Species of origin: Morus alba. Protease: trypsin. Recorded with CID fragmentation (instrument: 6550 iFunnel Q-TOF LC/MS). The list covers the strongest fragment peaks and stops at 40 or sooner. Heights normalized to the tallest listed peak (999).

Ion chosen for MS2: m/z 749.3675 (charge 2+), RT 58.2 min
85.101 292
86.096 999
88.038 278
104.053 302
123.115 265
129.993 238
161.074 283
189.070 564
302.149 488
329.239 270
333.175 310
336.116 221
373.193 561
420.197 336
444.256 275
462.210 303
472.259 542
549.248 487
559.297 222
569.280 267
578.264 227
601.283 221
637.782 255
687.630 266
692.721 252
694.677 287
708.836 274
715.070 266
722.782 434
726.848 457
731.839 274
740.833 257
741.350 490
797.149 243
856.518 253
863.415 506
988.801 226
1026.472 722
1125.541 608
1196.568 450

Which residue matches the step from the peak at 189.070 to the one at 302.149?
Gap of 113.079 observed, consistent with residue mass 113.084 for leucine or isoleucine (L/I).

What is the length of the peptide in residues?
14 residues in total.

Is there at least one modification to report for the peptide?
Modifications to report: none.

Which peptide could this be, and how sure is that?
GMLAVYNSLSEEGK
Certainty: 99%

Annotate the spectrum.
333.18 y3; 549.25 y5; 863.42 y8; 1026.47 y9; 1125.54 y10; 1196.57 y11; 189.07 b2; 302.15 b3; 373.19 b4; 472.26 b5; 161.07 a2; 86.10 imm. L/I; 104.05 imm. M

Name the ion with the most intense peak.
The peak at m/z 86.096 is assigned to imm. L/I, which represents the immonium ion of leucine or isoleucine.